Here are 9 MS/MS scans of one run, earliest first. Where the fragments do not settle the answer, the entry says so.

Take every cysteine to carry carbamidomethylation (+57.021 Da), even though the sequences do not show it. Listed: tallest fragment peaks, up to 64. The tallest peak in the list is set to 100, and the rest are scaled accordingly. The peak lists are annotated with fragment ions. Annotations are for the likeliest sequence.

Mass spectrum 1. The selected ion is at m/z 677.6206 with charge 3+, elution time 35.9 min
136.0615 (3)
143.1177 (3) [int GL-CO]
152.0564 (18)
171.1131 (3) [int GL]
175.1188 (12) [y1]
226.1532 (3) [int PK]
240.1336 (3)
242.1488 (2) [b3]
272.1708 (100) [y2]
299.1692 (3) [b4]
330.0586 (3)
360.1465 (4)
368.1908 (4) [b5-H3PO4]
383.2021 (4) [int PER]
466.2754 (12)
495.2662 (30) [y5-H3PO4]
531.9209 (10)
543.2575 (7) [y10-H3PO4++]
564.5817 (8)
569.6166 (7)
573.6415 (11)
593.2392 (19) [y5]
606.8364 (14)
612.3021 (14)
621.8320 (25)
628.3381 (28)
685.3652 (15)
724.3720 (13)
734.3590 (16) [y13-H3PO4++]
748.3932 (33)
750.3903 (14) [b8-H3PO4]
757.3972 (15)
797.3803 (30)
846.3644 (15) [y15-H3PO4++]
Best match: AGLGS(+79.97)PERPPKTS(+79.97)PGS(+79.97)PR
Certainty: 85%
Competing matches: AGLGS(+79.97)PERPPKT(+79.97)SPGS(+79.97)PR 5%
Localization is not certain.
Calculated monoisotopic mass: 2029.8425 Da

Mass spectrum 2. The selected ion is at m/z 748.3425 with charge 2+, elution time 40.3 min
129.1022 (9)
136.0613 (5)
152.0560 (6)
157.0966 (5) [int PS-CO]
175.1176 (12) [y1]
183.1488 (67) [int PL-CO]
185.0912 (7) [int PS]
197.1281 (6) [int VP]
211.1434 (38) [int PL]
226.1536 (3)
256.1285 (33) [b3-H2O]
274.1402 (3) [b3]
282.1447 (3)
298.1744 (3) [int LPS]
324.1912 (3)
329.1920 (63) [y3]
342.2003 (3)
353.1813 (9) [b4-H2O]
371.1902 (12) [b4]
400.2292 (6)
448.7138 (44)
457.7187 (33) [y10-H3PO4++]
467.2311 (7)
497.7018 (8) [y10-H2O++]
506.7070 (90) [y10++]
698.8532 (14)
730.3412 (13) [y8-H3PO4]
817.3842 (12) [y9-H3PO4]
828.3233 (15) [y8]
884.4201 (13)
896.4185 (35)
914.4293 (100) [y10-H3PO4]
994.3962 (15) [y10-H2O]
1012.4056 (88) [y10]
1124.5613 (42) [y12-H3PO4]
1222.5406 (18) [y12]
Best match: SSVPLPSGSTSS(+79.97)PGR
Certainty: 75%
Competing matches: SSVPLPSGSTS(+79.97)SPGR 10%; SSVPLPSGS(+79.97)TSSPGR 5%; SSVPLPSGST(+79.97)SSPGR 5%
Localization is not certain.

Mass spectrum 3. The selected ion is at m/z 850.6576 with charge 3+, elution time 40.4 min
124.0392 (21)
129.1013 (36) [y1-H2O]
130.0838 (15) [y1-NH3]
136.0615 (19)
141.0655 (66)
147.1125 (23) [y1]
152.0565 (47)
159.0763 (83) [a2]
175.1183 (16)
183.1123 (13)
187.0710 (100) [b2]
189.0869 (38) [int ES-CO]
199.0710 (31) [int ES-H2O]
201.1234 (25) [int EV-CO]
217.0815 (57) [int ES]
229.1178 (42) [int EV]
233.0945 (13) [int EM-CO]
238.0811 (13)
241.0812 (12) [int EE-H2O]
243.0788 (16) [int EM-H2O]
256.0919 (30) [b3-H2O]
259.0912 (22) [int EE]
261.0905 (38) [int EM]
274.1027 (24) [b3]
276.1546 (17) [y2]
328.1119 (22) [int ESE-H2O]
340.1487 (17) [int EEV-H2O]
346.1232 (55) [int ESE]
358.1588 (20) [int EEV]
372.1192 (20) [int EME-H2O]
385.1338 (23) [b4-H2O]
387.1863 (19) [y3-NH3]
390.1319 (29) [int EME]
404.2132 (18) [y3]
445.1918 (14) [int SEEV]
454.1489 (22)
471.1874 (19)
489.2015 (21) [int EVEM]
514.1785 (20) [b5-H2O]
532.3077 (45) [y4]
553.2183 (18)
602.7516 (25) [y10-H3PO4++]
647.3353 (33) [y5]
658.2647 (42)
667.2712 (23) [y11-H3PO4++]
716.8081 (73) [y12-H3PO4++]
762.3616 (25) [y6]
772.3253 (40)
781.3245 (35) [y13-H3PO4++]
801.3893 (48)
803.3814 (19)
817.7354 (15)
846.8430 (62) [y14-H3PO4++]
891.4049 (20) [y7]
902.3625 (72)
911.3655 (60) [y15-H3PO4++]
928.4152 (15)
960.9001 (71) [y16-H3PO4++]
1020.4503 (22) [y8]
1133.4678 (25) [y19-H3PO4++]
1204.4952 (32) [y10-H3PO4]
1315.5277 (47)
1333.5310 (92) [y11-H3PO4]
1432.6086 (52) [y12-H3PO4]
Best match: GESEEVEMEVES(+79.97)DEEDDKQEK
Certainty: 99%
Calculated monoisotopic mass: 2548.9524 Da
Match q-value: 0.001

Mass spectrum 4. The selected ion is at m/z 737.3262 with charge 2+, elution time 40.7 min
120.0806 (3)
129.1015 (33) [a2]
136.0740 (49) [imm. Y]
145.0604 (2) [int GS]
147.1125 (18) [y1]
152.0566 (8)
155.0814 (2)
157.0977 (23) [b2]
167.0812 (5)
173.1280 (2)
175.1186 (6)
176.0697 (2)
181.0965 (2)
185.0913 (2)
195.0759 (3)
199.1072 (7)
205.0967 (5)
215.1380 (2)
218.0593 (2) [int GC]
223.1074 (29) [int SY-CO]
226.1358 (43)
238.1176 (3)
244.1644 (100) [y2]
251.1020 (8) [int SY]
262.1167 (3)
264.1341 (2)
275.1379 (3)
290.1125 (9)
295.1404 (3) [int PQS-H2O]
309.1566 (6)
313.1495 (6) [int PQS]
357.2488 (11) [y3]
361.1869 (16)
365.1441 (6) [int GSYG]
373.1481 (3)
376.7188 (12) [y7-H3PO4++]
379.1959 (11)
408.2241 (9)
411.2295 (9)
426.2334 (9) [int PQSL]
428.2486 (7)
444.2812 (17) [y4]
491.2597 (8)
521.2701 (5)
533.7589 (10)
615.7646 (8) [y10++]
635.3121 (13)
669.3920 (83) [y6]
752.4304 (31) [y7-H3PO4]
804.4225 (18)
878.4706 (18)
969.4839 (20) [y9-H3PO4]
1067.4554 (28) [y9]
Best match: VGSYGCT(+79.97)PQSLPK
Certainty: 99%
Calculated monoisotopic mass: 1472.6371 Da
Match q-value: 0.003

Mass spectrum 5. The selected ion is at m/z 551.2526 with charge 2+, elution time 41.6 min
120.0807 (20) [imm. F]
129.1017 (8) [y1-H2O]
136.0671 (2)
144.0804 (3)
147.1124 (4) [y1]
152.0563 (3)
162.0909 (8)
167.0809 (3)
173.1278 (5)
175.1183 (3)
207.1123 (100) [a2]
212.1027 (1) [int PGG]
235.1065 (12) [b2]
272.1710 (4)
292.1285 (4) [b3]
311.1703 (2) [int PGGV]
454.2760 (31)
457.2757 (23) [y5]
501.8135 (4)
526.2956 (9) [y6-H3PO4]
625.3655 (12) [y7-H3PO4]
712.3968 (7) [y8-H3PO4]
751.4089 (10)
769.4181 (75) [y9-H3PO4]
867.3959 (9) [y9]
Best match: SFGSVS(+79.97)PGGVK
Certainty: 80%
Competing matches: something else 20%

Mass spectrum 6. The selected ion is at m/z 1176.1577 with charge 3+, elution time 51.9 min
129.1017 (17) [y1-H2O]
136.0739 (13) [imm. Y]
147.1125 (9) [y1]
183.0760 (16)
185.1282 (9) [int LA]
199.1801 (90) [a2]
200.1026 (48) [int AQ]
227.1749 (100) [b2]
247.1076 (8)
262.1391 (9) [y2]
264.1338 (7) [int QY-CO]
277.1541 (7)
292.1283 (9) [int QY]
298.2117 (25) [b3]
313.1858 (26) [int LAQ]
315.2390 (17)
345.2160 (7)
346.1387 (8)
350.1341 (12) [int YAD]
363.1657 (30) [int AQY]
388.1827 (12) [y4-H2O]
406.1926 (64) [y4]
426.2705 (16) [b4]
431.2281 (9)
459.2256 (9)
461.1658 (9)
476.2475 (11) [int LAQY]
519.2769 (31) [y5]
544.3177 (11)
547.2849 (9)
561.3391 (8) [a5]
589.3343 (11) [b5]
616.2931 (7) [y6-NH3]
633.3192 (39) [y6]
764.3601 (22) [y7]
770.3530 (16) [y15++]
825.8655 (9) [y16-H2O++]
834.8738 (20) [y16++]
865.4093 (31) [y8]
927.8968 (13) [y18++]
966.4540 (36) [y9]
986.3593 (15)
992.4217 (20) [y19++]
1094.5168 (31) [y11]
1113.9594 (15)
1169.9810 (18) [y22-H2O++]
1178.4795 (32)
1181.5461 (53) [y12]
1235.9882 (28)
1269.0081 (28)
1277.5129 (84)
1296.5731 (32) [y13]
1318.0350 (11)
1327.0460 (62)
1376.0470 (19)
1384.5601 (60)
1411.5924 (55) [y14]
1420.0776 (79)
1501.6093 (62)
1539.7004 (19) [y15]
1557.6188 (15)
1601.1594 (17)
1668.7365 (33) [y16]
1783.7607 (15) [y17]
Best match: LLAQYADVT(+79.97)DEEDEADEKDDSGATTMNIGSDK
Certainty: 98%
Calculated monoisotopic mass: 3525.4502 Da
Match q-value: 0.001

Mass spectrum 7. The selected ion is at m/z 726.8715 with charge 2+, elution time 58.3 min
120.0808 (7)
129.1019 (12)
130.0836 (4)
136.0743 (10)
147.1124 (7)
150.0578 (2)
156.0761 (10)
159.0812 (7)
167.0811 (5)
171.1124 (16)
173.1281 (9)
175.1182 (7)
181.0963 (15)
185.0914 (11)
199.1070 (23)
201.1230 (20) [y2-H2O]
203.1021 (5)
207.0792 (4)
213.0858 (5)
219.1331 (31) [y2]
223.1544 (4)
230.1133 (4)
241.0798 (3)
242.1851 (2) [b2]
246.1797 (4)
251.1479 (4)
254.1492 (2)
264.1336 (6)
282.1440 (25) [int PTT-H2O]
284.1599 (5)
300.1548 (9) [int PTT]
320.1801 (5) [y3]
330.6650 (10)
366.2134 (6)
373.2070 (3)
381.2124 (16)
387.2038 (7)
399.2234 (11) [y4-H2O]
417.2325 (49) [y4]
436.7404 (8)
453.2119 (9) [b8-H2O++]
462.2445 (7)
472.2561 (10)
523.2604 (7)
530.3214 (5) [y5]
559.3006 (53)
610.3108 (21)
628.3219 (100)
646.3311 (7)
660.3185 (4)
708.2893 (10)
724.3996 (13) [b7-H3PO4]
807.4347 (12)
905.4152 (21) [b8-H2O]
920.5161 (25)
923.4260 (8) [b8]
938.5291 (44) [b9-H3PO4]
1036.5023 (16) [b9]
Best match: KLS(+79.97)GDQITLPTTV
Certainty: 95%
Competing matches: KLSGDQIT(+79.97)LPTTV 5%
Localization is not certain.
Calculated monoisotopic mass: 1451.7273 Da
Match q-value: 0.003

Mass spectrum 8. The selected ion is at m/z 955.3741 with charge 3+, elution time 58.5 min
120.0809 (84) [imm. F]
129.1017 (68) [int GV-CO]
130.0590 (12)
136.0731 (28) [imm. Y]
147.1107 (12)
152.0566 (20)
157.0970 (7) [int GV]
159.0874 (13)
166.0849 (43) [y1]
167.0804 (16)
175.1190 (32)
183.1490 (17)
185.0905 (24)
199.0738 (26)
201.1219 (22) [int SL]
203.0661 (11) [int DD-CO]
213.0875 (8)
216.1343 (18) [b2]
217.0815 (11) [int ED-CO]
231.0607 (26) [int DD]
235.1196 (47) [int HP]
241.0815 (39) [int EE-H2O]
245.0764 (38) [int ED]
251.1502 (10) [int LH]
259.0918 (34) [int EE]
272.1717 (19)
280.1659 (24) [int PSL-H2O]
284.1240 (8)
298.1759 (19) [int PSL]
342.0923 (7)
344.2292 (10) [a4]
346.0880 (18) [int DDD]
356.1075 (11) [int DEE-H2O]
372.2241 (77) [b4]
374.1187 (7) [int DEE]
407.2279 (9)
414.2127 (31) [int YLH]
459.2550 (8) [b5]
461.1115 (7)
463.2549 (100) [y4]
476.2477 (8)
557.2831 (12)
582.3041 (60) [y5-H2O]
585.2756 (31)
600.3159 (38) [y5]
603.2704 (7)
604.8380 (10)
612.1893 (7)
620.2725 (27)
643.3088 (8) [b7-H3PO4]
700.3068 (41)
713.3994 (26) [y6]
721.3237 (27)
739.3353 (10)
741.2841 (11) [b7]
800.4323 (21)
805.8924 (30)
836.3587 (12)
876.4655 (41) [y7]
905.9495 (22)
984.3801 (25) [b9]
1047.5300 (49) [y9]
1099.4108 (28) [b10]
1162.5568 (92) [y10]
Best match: KSGVSS(+79.97)DNEDDDDEEDGNYLHPSLF
Certainty: 75%
Competing matches: KSGVS(+79.97)SDNEDDDDEEDGNYLHPSLF 20%
Localization is not certain.

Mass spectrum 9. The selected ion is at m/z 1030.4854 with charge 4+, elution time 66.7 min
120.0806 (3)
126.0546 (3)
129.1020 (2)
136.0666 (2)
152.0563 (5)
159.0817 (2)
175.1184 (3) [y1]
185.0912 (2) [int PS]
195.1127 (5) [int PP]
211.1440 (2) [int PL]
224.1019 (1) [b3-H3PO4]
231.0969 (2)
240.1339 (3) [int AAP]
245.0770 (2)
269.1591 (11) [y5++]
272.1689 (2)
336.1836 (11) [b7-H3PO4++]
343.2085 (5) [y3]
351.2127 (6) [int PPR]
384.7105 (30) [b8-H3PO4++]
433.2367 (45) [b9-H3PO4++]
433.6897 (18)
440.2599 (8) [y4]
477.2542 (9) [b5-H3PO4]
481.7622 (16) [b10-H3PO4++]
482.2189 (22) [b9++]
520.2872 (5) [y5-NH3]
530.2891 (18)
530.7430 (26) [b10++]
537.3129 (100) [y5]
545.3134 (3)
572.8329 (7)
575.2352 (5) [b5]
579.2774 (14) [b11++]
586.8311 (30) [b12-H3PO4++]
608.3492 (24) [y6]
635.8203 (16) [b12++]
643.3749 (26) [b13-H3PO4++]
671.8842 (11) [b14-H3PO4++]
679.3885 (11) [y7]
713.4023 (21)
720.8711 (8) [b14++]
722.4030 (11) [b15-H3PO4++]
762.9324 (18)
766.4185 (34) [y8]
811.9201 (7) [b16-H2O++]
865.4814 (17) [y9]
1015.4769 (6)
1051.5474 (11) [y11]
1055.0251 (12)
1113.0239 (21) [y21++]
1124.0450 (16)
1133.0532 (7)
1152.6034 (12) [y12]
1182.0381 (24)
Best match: GS(+79.97)PPRPPPPPPLLGTVSS(+79.97)PSSS(+79.97)PTHLWTGEVSAAPPPAR
Certainty: 40%
Competing matches: GS(+79.97)PPRPPPPPPLLGTVSS(+79.97)PSS(+79.97)SPTHLWTGEVSAAPPPAR 10%; GS(+79.97)PPRPPPPPPLLGTVSS(+79.97)PS(+79.97)SSPTHLWTGEVSAAPPPAR 10%; GS(+79.97)PPRPPPPPPLLGTVS(+79.97)SPSSS(+79.97)PTHLWTGEVSAAPPPAR 5%; something else 35%
Localization is not certain.

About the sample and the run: The sample comes from Homo sapiens. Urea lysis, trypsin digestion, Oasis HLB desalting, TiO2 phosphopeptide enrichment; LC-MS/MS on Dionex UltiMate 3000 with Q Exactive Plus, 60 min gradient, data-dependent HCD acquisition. Recorded for this sample: material: cancer cell line. Digestion enzyme: trypsin. The peptides were measured on Q Exactive Plus.